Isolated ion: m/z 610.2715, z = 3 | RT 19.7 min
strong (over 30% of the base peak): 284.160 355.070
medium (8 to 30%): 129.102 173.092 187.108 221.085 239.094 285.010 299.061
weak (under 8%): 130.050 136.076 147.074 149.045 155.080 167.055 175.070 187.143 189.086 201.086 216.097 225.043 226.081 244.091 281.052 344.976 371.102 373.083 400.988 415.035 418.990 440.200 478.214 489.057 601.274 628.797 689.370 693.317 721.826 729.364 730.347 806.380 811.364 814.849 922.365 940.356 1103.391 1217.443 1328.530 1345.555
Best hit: AENEEDEHSVNYKPPA
Estimated probability: 90%
Theoretical neutral mass: 1827.7911 Da
Intensity explained: 22%
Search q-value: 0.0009
Measured neutral mass: 1827.793 Da
Ion assignments: 187.108 -> y2; 284.160 -> y3; 628.797 -> y11^2; 693.317 -> y12^2; 201.086 -> b2; 173.092 -> a2; 136.076 -> Y immonium

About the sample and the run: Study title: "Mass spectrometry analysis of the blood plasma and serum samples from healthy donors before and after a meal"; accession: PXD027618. The biological material was derived from Homo sapiens. Sample conditions: material: blood serum; clinical group: healthy; extract: endogenous peptides (below 10 kDa ultrafiltrate, C18 desalted). No protease was added before measurement. Measured on Q Exactive HF.